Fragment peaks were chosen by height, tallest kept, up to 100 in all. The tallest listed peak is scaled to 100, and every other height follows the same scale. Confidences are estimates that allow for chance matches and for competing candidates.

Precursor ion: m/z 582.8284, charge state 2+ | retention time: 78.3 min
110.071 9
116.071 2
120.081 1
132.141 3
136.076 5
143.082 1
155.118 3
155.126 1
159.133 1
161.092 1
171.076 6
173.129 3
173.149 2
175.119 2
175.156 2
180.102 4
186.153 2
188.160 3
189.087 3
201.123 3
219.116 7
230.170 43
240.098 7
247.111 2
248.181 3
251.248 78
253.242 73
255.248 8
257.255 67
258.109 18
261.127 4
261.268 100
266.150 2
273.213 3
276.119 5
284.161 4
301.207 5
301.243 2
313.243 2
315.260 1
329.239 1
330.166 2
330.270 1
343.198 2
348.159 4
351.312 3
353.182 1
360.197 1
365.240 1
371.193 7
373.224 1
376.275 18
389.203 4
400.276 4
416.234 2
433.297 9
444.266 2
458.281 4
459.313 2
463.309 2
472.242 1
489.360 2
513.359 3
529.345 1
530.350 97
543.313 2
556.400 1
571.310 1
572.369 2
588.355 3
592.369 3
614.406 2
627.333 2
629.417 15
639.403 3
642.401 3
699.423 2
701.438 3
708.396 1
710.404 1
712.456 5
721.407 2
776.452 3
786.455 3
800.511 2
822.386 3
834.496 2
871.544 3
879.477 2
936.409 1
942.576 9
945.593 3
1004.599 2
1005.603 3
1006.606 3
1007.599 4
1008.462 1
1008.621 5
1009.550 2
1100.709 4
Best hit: STSLM[Oxidation]VPGK[TMT6plex]
Certainty: 0.99
Calculated monoisotopic mass: 1163.6423 Da
Backbone bonds with an ion: 7 of 8
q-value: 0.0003
Observed mass: 1163.642 Da
Marked peaks: 530.350: y_3, 230.170: cleaved tag, 258.109: b_3-H2O, 376.275: y_1, 629.417: y_4, 433.297: y_2, 371.193: b_4-H2O, 171.076: b_2-H2O, 712.456: y_5-CH4SO, 276.119: b_3, 389.203: b_4, 348.159: internal SLM[Oxidation], 189.087: b_2, 776.452: y_5, 571.310: b_6-CH4SO, 472.242: b_5-CH4SO, 161.092: a_2, 360.197: internal LM[Oxidation]V

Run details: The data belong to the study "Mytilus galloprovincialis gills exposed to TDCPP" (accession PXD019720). The sample originates from Mytilus galloprovincialis. Recorded for this sample: run type: fraction series; material: gills; mixed conditions: control, solvent control (acetone) and TDCPP 10 µg/L at 7 and 28 days; extract: high pH reversed-phase peptide fraction; fraction: fraction 5. Peptides were produced with trypsin as the protease. What were the spectra measured on? LTQ Orbitrap Elite.